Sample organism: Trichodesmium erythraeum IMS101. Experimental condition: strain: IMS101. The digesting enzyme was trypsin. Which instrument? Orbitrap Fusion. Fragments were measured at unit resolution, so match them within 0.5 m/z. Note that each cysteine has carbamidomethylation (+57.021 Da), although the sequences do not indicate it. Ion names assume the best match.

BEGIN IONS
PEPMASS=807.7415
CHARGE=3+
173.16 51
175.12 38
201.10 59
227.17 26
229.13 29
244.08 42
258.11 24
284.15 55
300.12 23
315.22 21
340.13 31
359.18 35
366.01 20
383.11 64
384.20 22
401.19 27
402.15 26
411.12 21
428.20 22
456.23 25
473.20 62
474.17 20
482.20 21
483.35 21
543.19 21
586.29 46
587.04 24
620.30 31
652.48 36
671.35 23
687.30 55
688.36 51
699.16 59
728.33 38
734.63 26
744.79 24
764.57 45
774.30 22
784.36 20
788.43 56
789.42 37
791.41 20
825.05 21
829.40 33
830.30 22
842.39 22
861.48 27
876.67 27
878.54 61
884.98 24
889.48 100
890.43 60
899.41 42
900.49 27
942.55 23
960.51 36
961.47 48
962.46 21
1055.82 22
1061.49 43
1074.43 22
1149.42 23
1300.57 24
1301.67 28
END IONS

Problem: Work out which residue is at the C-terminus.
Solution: Arginine, symbol R.

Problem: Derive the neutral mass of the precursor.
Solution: A neutral mass of 2420.203 Da follows from (m/z − 1.00728) × 3.

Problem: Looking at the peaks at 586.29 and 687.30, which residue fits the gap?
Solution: The spacing comes out at 101.01. That corresponds to threonine (T), residue mass 101.05.

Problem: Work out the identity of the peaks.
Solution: y1 +R 175.12, y3 +IA 359.18, y4 +N 473.20, y5 +I 586.29, y6 +T 687.30, y7 +T 788.43, y8 +T 889.48, y9 +A 960.51, y10 +T 1061.49, y19++ 961.47, b2 +TV 201.10, b4 +TV 401.19, b6++ +VV 300.12, y2-NH3 229.13, y4-NH3 456.23, y9-H2O 942.55, b3-H2O 284.15, b5-H2O 482.20, a2 173.16, y4 iso1 474.17, y7 iso1 789.42, y8 iso1 890.43

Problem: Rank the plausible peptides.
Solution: TVTVVVNDGDADSSTATTTINIAR [confident, 99%]

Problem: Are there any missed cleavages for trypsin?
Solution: No, none.

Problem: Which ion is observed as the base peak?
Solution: That peak, m/z 889.48, is y8: the last 8 residues (TTTINIAR), charge 1+.

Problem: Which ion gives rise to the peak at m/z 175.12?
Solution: m/z 175.12 = y1; the last residue (R), charge 1+.

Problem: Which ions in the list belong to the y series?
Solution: y1, y3, y4, y5, y6, y7, y8, y9, y10 and y19.